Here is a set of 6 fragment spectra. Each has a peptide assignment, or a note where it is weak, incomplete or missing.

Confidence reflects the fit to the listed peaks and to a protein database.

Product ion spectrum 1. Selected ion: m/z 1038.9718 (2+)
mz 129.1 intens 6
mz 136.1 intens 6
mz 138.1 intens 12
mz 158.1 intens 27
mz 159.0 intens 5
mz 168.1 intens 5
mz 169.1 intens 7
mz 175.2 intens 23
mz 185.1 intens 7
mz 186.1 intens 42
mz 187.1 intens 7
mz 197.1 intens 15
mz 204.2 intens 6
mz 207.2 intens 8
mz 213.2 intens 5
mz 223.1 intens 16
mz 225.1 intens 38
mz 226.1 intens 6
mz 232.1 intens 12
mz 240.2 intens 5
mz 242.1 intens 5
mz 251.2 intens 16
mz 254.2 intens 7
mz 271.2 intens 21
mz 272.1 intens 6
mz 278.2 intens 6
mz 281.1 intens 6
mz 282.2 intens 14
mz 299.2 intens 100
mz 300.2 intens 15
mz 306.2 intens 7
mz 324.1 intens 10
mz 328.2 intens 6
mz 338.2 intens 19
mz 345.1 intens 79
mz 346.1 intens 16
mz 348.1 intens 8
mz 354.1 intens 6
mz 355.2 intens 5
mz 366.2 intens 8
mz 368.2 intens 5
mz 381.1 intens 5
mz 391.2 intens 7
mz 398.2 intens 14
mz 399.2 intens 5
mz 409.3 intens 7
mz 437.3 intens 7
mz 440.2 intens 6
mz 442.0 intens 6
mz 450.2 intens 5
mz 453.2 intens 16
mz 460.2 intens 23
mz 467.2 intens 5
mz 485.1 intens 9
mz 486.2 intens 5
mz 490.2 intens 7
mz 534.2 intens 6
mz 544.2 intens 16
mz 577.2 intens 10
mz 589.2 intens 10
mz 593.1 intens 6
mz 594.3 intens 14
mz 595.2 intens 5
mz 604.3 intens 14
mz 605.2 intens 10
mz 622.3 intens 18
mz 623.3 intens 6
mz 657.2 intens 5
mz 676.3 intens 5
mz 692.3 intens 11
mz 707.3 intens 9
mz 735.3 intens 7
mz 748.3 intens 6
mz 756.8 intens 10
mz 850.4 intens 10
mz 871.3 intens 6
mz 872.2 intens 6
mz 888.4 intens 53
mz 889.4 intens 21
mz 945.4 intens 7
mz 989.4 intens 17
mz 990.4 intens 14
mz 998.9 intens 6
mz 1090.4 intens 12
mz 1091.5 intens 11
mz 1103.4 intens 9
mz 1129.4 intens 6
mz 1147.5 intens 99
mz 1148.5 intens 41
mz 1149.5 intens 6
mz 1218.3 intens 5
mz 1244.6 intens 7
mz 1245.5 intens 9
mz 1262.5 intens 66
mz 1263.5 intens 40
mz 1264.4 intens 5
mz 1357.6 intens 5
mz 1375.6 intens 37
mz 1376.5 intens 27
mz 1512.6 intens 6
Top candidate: NALVS[Phospho]HLDGTTPVCEDIGR [almost certain, 98%]
Elemental formula: C83H138N25O33PS
Protein: Cytochrome b-c1 complex subunit 1, mitochondrial (Uqcrc1, Q9CZ13)
Measured neutral mass: 2075.929 Da
Labelled peaks: 299.2: b3, 1147.5: y11, 345.1: y3, 1262.5: y12, 888.4: y8, 186.1: b2, 1148.5: y11 iso1, 1263.5: y12 iso1, 1375.6: y13, 1376.5: y13 iso1, 158.1: a2 or y1-NH3, 460.2: y4, 175.2: y1, 271.2: a3, 989.4: y9, 282.2: b3-NH3, 398.2: b4, 604.3: b6-H3PO4, 1090.4: y10, 232.1: y2, 692.3: y6, 589.2: y5, 756.8: y14^2+, 1245.5: y12-NH3, 1244.6: y12-H2O, 169.1: b2-NH3, 1512.6: y14, 281.1: b3-H2O, 328.2: y3-NH3, 871.3: y8-NH3, 1129.4: y11-H2O, 381.1: b4-NH3, 168.1: b2-H2O, 399.2: b4 iso1, 467.2: b5-H3PO4

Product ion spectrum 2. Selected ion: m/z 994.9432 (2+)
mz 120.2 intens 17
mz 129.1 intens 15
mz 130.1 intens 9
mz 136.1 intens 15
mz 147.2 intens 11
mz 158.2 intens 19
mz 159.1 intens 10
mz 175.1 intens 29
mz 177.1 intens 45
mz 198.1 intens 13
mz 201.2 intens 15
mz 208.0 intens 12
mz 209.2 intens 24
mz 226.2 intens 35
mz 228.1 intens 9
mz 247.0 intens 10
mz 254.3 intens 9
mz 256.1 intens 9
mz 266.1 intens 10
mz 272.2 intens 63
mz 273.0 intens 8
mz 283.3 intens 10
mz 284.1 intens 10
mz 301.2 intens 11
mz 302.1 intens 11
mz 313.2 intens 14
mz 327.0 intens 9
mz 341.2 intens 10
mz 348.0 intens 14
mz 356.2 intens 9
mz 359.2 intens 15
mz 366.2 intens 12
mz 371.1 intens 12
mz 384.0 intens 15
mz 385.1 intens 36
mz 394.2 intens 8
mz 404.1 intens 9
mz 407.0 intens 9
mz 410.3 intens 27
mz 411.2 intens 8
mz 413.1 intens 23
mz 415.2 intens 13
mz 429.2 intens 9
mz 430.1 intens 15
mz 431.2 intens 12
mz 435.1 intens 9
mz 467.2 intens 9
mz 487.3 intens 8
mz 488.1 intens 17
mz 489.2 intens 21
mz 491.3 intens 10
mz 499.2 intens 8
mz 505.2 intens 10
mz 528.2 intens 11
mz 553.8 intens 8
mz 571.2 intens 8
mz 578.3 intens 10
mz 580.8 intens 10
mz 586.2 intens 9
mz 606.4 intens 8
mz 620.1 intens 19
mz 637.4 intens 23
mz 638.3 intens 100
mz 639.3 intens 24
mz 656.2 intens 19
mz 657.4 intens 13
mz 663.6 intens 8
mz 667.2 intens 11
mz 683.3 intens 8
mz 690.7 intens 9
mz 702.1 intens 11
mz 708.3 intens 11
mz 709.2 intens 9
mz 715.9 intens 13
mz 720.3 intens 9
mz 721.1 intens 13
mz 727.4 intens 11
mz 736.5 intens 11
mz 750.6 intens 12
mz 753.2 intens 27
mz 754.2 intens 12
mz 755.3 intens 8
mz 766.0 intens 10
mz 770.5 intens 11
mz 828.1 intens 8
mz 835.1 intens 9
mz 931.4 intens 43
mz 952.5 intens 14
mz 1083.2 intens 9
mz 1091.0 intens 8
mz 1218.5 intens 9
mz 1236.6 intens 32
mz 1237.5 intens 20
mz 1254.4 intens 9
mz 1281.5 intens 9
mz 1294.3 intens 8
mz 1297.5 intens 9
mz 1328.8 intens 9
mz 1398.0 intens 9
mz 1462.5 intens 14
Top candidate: QPGFPQPS[Phospho]PSDDPSLSPR [about even, 60%]; or QPGFPQPSPSDDPSLS[Phospho]PR [less likely, 20%]; or QPGFPQPSPSDDPS[Phospho]LSPR [less likely, 10%]; or QPGFPQPSPS[Phospho]DDPSLSPR [less likely, 5%]
Protein: Protein phosphatase 1 regulatory subunit 14A (Ppp1r14a, Q91VC7)
Measured neutral mass: 1987.872 Da
Labelled peaks under the best match: 638.3: b6-NH3, 272.2: y2, 931.4: y17^2+, 226.2: b2, 1236.6: y12-H3PO4, 175.1: y1, 639.3: b6-NH3 iso1, 209.2: b2-NH3, 637.4: b6-H2O, 1237.5: y11, 656.2: y6, 120.2: Imm-F, 359.2: y3, 430.1: b4, 1462.5: y13, 198.1: a2, 208.0: b2-H2O, 283.3: b3, 266.1: b3-NH3, 341.2: y3-H2O, 1218.5: b11, 487.3: y9^2+, 499.2: a5

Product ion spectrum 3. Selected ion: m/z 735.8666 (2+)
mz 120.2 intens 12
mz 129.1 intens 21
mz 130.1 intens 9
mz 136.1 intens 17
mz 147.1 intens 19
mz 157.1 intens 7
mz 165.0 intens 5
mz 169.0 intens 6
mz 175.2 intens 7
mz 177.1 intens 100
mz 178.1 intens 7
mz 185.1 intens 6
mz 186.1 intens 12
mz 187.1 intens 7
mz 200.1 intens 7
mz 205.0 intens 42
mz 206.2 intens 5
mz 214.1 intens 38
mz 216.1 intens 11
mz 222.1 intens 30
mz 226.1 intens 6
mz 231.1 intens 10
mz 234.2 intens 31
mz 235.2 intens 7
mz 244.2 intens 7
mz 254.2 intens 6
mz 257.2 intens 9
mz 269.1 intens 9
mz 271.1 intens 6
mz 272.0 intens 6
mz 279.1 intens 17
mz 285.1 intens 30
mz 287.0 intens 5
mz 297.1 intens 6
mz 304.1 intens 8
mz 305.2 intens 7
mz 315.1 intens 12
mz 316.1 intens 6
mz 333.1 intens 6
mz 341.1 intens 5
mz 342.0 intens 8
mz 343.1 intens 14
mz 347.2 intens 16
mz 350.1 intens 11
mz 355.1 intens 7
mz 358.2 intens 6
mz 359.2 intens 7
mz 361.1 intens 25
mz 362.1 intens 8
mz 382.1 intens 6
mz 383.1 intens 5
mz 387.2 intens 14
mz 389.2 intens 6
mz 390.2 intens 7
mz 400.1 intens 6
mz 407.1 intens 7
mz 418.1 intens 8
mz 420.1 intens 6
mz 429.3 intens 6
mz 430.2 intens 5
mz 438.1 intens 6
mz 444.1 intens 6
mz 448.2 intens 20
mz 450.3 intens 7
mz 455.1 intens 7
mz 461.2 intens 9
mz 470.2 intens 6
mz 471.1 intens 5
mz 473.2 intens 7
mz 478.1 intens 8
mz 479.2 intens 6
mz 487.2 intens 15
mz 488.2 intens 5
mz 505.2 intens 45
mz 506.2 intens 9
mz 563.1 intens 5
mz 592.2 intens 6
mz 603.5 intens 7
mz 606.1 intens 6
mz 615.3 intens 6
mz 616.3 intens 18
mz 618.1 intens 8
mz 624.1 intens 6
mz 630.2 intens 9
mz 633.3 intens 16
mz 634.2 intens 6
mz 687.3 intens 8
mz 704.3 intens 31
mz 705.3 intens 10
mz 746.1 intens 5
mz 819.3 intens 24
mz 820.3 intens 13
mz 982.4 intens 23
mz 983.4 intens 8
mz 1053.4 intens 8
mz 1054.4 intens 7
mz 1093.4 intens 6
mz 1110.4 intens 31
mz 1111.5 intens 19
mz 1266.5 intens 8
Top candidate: M[Oxidation]GRSGKLPS[Phospho]GVSAK [almost certain, 98%]
Elemental formula: C57H104N19O22PS
Protein: RRP12-like protein (Rrp12, Q6P5B0)
Measured neutral mass: 1469.719 Da
Labelled peaks: 177.1: a2, 505.2: b5, 205.0: b2, 1110.4: y11, 361.1: b3, 982.4: a9, 129.1: y1-H2O, 448.2: b4, 1111.5: y11 iso1, 147.1: y1, 616.3: b6-NH3, 633.3: b6, 487.2: b5-H2O, 387.2: y4-NH3, 343.1: b3-H2O, 506.2: b5 iso1, 461.2: y5, 362.1: b3 iso1, 200.1: y2-H2O, 305.2: y3, 634.2: b6 iso1, 333.1: a3, 615.3: b6-H2O

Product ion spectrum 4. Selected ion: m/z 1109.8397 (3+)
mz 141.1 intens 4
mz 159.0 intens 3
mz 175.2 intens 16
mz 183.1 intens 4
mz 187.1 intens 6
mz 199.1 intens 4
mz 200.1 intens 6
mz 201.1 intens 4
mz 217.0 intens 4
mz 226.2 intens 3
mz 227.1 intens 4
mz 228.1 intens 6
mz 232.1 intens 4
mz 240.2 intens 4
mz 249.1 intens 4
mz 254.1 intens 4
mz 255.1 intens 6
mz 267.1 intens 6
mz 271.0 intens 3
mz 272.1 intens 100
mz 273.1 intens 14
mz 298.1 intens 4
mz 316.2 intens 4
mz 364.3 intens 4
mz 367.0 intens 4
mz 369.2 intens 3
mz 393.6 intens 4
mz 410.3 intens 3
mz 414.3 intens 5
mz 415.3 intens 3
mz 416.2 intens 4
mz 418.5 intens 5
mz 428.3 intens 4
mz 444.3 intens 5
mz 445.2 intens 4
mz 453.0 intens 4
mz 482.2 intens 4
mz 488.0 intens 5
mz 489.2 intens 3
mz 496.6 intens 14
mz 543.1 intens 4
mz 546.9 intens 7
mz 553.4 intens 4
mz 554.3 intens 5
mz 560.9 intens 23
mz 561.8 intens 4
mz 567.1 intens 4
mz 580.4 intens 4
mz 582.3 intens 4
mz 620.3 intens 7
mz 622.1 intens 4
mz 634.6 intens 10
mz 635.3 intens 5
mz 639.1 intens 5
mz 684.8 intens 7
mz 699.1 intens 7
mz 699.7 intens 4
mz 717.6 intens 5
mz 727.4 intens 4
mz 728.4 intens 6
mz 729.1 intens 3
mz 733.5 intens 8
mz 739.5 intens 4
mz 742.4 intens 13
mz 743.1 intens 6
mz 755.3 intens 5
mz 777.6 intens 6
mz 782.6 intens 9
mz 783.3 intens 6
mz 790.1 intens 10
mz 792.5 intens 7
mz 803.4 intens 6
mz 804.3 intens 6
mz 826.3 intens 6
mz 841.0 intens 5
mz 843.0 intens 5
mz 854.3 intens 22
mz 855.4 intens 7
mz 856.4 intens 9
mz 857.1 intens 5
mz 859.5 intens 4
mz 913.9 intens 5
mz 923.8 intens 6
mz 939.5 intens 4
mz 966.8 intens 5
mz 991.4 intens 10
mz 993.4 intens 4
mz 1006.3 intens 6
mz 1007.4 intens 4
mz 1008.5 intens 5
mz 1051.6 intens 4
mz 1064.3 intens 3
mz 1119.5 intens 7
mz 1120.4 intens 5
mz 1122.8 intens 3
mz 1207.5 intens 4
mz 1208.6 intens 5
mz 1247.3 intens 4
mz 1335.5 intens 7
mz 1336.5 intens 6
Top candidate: not identified
Measured neutral mass: 3326.497 Da

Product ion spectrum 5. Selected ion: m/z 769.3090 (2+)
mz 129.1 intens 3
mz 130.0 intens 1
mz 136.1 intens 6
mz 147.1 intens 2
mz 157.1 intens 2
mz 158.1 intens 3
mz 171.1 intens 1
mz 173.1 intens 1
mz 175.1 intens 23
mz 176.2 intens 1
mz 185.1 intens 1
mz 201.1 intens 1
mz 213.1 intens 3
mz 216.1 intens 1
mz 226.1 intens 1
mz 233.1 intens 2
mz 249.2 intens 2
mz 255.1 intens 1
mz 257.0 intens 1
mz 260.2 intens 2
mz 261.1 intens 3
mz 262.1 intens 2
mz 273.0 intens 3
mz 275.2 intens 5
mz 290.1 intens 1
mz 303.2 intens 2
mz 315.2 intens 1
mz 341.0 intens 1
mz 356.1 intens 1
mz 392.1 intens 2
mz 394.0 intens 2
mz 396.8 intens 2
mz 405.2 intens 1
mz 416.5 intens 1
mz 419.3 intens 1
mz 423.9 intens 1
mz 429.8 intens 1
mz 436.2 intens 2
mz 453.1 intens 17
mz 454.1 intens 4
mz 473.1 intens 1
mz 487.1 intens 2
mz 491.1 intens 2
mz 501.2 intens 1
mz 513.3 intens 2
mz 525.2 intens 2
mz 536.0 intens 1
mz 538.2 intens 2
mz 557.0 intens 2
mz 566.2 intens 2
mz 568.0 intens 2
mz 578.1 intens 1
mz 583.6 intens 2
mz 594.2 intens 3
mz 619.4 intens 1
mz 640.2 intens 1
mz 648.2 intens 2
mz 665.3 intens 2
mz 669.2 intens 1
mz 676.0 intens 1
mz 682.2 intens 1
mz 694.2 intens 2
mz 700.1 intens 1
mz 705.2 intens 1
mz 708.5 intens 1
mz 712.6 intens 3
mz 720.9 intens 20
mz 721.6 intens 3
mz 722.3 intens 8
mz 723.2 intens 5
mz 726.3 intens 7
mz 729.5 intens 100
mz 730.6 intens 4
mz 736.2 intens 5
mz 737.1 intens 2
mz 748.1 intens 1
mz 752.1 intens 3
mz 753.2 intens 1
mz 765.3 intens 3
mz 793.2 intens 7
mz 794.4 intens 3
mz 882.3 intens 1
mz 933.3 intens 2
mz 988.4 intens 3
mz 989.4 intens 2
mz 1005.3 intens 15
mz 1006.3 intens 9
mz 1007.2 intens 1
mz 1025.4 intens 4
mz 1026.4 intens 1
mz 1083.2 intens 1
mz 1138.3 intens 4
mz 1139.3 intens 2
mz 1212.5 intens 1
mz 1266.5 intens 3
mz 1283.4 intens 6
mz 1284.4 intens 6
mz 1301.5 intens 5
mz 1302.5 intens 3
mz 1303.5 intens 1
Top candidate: RY[Phospho]ICGEAPDYDR [highly likely, 85%]; or RYICGEAPDY[Phospho]DR [less likely, 10%]
Elemental formula: C62H93N18O24PS
Protein: Glutathione S-transferase Mu 5 (Gstm5, P48774)
Measured neutral mass: 1536.603 Da
Labelled peaks under the best match: 175.1: y1, 453.1: y3, 136.1: Imm-Y, 736.2: y6, 1138.3: y10, 454.1: y3 iso1, 1025.4: y9, 129.1: a1, 158.1: y1-NH3, 273.0: y2-NH3, 157.1: y1-H2O, 737.1: y6 iso1, 1139.3: y10 iso1, 1026.4: y9 iso1

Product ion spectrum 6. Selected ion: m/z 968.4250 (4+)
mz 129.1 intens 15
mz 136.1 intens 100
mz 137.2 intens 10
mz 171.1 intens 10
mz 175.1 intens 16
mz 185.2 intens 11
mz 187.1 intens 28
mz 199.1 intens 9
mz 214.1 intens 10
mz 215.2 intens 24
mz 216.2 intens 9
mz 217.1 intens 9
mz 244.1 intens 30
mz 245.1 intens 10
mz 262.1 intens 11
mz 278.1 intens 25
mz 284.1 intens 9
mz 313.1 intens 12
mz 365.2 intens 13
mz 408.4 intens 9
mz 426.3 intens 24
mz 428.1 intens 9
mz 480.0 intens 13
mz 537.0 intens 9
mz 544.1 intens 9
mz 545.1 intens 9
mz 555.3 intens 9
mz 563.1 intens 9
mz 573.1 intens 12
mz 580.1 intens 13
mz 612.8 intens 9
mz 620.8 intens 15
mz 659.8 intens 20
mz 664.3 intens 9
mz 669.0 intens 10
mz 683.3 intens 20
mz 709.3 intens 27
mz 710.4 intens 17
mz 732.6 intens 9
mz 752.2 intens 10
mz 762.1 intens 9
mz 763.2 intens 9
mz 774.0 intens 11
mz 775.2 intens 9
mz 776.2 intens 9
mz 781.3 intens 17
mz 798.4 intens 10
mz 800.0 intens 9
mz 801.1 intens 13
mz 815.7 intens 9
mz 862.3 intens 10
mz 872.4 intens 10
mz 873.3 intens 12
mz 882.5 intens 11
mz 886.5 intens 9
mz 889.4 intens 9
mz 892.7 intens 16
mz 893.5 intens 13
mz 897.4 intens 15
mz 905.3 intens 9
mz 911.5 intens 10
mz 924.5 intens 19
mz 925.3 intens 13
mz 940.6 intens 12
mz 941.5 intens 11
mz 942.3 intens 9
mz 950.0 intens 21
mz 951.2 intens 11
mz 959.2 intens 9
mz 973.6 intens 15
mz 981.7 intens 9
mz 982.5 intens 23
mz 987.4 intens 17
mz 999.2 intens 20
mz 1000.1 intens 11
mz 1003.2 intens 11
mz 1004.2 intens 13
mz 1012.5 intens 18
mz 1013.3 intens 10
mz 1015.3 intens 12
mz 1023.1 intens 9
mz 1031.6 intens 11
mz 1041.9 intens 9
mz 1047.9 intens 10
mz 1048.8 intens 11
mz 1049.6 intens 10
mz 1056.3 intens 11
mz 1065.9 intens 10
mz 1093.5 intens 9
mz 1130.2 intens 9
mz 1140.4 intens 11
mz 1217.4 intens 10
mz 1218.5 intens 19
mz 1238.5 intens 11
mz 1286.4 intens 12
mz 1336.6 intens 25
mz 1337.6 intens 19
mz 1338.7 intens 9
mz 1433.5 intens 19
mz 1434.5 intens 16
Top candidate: TLLDHEYDDDSEYNVDSYNM[Oxidation]PVKDVDKELS[Phospho]PK isolated at M+1 [almost certain, 98%]
Elemental formula: C163H246N39O66PS
Protein: Clavesin-2 (Clvs2, Q8BG92)
Measured neutral mass: 3869.671 Da (M+1 peak)
Labelled peaks: 136.1: Imm-Y, 244.1: y2, 187.1: a2, 709.3: b6, 1336.6: y12-H3PO4, 426.3: y4-H3PO4, 215.2: b2, 683.3: y6-H3PO4, 1433.5: b12, 1218.5: b20^2+, 924.5: y16-H3PO4^2+, 1337.6: y11, 1012.5: y9-H3PO4, 987.4: b8, 781.3: y6, 1434.5: b12 iso1, 897.4: y8-H3PO4, 973.6: y16^2+, 313.1: y3-H3PO4, 1238.5: y10, 872.4: b7, 1217.4: b10, 1338.7: y11 iso1, 555.3: y5-H3PO4

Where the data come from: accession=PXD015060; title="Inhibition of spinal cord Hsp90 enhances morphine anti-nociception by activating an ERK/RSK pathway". Species sampled: Mus musculus. Spinal cord lysates (100 µg) separated by 10% SDS-PAGE, Coomassie stained, each lane cut into six slices, in-gel trypsin digestion, C18 desalting; LC-MS/MS on Orbitrap Fusion Lumos. The instrument used was Orbitrap Fusion Lumos. Expect fragment mass errors of up to 0.5 m/z.